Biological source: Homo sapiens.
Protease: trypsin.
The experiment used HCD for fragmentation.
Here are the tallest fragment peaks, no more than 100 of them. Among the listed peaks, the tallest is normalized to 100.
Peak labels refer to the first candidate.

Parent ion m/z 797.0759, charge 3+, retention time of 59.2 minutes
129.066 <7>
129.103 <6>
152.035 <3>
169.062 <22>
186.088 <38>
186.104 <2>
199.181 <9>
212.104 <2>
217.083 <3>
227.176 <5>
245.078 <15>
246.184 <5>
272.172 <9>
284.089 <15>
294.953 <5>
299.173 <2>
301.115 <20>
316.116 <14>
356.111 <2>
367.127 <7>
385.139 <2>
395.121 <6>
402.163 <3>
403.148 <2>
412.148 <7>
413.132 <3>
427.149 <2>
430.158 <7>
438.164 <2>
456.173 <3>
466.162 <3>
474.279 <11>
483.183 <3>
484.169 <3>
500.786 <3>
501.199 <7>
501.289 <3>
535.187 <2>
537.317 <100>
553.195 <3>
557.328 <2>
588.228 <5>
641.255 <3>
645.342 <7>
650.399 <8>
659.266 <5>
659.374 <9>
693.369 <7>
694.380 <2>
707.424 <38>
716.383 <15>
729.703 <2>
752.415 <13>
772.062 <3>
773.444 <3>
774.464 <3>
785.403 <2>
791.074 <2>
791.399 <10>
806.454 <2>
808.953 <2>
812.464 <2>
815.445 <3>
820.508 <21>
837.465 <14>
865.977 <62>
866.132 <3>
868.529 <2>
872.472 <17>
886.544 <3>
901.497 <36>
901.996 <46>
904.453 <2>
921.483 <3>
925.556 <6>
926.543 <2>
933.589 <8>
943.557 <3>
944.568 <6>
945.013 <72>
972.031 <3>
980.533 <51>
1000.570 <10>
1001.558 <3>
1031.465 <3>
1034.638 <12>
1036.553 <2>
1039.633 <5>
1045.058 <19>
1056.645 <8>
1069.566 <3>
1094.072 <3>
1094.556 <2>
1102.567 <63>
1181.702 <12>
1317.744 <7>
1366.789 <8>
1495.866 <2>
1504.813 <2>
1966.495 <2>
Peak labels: [(129.07, "internal-AG"), (129.10, "y1-H2O"), (169.06, "b2-NH3"), (186.09, "b2"), (212.10, "internal-NP"), (217.08, "internal-DE-CO"), (245.08, "internal-DE"), (246.18, "y2"), (284.09, "b3-NH3"), (299.17, "internal-AGGI"), (301.12, "b3"), (316.12, "internal-DEA"), (402.16, "a4"), (403.15, "internal-DEAS"), (412.15, "b4-H2O"), (413.13, "b4-NH3"), (430.16, "b4"), (474.28, "y4"), (483.18, "b5-H2O"), (484.17, "b5-NH3"), (500.79, "y10++"), (501.20, "b5"), (501.29, "y10++ isotope"), (557.33, "y11++"), (588.23, "b6"), (641.26, "b7-H2O"), (645.34, "y6"), (659.27, "b7"), (659.37, "y13++"), (716.38, "y7"), (752.42, "y14++"), (791.07, "precursor-H2O+++"), (791.40, "precursor-NH3+++"), (808.95, "y15++"), (815.45, "y8"), (837.47, "y16++"), (865.98, "y17++"), (872.47, "y9"), (901.50, "y18++"), (902.00, "y18++ isotope"), (945.01, "y19++"), (972.03, "y20-NH3++"), (980.53, "y20++"), (1000.57, "y10"), (1036.55, "y21-NH3++"), (1045.06, "y21++"), (1102.57, "y22++"), (1317.74, "y13")]
Best match: GQDEASAGGIWGFIKGVAGNPMVK 0.99
Mods: none; Calculated mass: 2388.1896 Da; Cleavages seen: 18 of 23; Species: Homo sapiens; Residues the ladder does not order: G1-Q2, G12-F13, G19-N20, P21-M22, V23-K24